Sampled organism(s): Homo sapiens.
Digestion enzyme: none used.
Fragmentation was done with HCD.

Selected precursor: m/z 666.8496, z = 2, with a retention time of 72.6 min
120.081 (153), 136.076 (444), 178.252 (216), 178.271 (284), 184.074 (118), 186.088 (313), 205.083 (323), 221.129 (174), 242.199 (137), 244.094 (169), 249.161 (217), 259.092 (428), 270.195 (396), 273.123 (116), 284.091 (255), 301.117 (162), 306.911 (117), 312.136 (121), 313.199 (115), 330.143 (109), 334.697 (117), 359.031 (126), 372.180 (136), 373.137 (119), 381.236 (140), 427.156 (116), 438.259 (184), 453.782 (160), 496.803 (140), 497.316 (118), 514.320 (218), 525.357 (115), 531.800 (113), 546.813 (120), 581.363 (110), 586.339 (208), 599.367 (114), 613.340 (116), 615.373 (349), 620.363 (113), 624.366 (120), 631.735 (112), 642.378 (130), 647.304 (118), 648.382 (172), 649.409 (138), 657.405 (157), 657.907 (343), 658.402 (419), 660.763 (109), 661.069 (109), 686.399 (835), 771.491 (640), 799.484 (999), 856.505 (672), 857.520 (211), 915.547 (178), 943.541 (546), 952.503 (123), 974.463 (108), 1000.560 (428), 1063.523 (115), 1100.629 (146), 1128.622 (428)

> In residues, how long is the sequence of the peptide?
Residue count: 13.

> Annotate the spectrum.
205.083 -> y2, 647.304 -> y7, 1063.523 -> y11, 270.195 -> b2, 514.320 -> b4, 615.373 -> b5, 686.399 -> b6, 799.484 -> b7, 856.505 -> b8, 943.541 -> b9, 1000.560 -> b10, 1128.622 -> b11, 373.137 -> y4-NH3, 334.697 -> b6-H2O++, 242.199 -> a2, 771.491 -> a7, 915.547 -> a9, 1100.629 -> a11, 186.088 -> int(GQ), 244.094 -> int(QD), 273.123 -> int(SGQ), 301.117 -> int(GQD), 330.143 -> int(GSGQ), 120.081 -> immonium F

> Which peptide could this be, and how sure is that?
#1 RLPFTALGSGQDA	firm, 99%

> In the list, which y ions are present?
y2, y7 and y11.

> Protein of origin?
Proteasome subunit beta type-10 (PSMB10, P40306), residues 160 to 172.